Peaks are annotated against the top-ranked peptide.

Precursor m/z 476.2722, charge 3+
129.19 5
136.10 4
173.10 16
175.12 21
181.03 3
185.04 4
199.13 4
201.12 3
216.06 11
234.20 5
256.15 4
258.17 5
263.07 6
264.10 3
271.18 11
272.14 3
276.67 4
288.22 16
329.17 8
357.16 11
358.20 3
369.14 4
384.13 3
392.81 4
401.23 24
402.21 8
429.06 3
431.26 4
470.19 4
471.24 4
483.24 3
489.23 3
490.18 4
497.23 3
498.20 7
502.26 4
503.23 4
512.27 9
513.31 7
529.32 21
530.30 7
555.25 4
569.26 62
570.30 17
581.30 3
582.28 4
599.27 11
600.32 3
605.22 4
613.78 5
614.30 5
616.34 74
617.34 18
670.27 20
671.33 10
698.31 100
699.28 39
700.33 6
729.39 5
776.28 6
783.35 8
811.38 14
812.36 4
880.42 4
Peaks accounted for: [(175.12, "y1 +R"), (288.22, "y2 +I"), (401.23, "y3 +I"), (529.32, "y4 +Q"), (616.34, "y5 +S"), (729.39, "y6 +I"), (613.78, "y10²⁺"), (670.27, "y11²⁺ +I"), (201.12, "b2 +SI"), (357.16, "b3 +R"), (569.26, "b5 +PD"), (698.31, "b6 +E"), (811.38, "b7 +I"), (271.18, "y2-NH3"), (512.27, "y4-NH3"), (599.27, "y5-NH3"), (880.42, "b8-H2O"), (173.10, "a2"), (329.17, "a3"), (358.20, "b3 iso1"), (402.21, "y3 iso1"), (530.30, "y4 iso1"), (600.32, "y5-NH3 iso1"), (617.34, "y5 iso1"), (699.28, "b6 iso1"), (812.36, "b7 iso1")]
Suggested sequence: SIRPDEISQIIR (confidence 99%)
Modifications: none | Calculated mass: 1425.7940 Da | Taxon: Trichodesmium erythraeum | Observed mass: 1425.795 Da | Termini: one end was not made by the enzyme

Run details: Source organism: Trichodesmium erythraeum IMS101. Peptides were generated by digestion with trypsin. These spectra were measured on Orbitrap Fusion. Fragments were measured at unit resolution, so match them within 0.5 m/z.